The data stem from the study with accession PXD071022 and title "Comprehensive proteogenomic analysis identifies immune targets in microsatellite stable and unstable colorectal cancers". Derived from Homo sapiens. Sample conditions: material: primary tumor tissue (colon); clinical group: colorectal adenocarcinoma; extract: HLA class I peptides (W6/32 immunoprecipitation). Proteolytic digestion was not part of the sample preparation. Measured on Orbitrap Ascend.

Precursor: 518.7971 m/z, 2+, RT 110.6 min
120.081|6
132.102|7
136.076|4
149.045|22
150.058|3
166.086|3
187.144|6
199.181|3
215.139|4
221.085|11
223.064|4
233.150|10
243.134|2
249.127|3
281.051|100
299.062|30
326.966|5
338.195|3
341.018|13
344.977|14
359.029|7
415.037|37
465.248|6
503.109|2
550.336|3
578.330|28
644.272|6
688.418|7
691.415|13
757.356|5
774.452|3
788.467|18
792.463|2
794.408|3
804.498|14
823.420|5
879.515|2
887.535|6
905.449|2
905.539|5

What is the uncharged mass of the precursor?
1035.580 Da, the result of (m/z minus 1.00728) times 2.

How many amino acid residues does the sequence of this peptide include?
9 residues long.

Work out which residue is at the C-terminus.
That is methionine (M).

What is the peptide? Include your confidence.
1. HDLVLPLVM | 99%

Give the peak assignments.
150.06 is y1, 249.13 is y2, 338.20 is b6++, 465.25 is b4, 550.34 is a5, 578.33 is b5, 788.47 is b7, 887.54 is b8

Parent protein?
Proline-, glutamic acid- and leucine-rich protein 1 (PELP1, Q8IZL8), residues 549 to 557.

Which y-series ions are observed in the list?
y1 and y2.

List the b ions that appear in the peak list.
b4, b5, b6, b7 and b8.

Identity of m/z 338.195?
Assignment for m/z 338.195: b6++, i.e. the first 6 residues (HDLVLP), charge 2+.